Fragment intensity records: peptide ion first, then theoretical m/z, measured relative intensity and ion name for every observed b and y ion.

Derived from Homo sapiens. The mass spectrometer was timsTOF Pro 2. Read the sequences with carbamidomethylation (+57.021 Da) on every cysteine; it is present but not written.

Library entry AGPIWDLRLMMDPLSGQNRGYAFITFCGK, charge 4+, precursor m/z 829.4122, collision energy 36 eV
picco 700.347: 100 "b12²⁺" / picco 805.415: 88 "b14²⁺"
picco 577.313: 82 "b10²⁺" / picco 809.893: 81 "y14²⁺"
picco 872.433: 80 "y7" / picco 1081.511: 79 "y19²⁺"
picco 226.119: 74 "b3" / picco 958.478: 71 "y17²⁺"
picco 612.281: 69 "y5" / picco 853.409: 69 "y15²⁺"
picco 781.383: 68 "y13²⁺" / picco 339.203: 60 "b4"
picco 511.233: 58 "y4" / picco 436.720: 57 "y7²⁺"
picco 1186.586: 56 "b21²⁺" / picco 525.282: 55 "b5"
picco 877.442: 55 "b16²⁺" / picco 1015.991: 51 "y18²⁺"
picco 1284.659: 50 "b11" / picco 642.833: 49 "b11²⁺"
picco 1153.619: 48 "b10" / picco 909.951: 46 "y16²⁺"
picco 640.309: 36 "b6" / picco 1402.704: 36 "b25²⁺"
picco 1399.686: 35 "b12" / picco 511.793: 29 "b9²⁺"
picco 455.251: 22 "b8²⁺" / picco 943.471: 19 "y8"
picco 1022.578: 14 "b9" / picco 472.239: 13 "y8²⁺"
picco 725.365: 12 "y6" / picco 1106.534: 6 "y9"

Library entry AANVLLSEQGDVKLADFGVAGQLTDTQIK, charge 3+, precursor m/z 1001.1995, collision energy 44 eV
picco 469.277: 100 "b5" / picco 257.124: 92 "b3"
picco 1102.582: 87 "y21²⁺" / picco 902.994: 78 "y17²⁺"
picco 1267.161: 75 "y24²⁺" / picco 489.303: 73 "y4"
picco 914.976: 70 "b18²⁺" / picco 582.361: 69 "b6"
picco 689.372: 66 "y13²⁺" / picco 1003.542: 61 "y9"
picco 1167.103: 59 "y22²⁺" / picco 1373.237: 56 "y26²⁺"
picco 952.528: 54 "y18²⁺" / picco 1210.619: 54 "y23²⁺"
picco 705.378: 54 "y6" / picco 1038.552: 53 "y20²⁺"
picco 746.886: 51 "y14²⁺" / picco 818.462: 49 "y7"
picco 1092.568: 49 "b22²⁺" / picco 1098.543: 47 "b11"
picco 1028.539: 46 "b21²⁺" / picco 669.393: 46 "b7"
picco 1509.827: 44 "b15" / picco 1074.579: 41 "y10"
picco 812.931: 39 "b16²⁺" / picco 356.193: 37 "b4"
picco 1197.611: 34 "b12" / picco 1325.706: 34 "b13"
picco 1438.790: 33 "b14" / picco 1563.801: 32 "y15"
picco 886.465: 31 "b17²⁺" / picco 1230.669: 27 "y12"
picco 755.417: 25 "b15²⁺" / picco 1323.703: 20 "y25²⁺"
picco 1371.701: 20 "b27²⁺" / picco 604.330: 18 "y5"
picco 1199.634: 15 "b24²⁺" / picco 983.516: 14 "b10"
picco 946.520: 11 "y8" / picco 798.436: 6 "b8"

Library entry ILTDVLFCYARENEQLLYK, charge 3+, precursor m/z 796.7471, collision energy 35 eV
picco 793.885: 100 "y12²⁺" / picco 1031.009: 97 "y16²⁺"
picco 867.419: 94 "y13²⁺" / picco 1081.533: 80 "y17²⁺"
picco 923.961: 78 "y14²⁺" / picco 1036.531: 68 "y8"
picco 227.175: 67 "b2" / picco 798.398: 66 "b13²⁺"
picco 655.403: 62 "b6" / picco 1138.075: 58 "y18²⁺"
picco 328.223: 56 "b3" / picco 973.496: 52 "y15²⁺"
picco 542.318: 51 "b5" / picco 443.250: 47 "b4"
picco 664.403: 37 "y5" / picco 632.338: 12 "y10²⁺"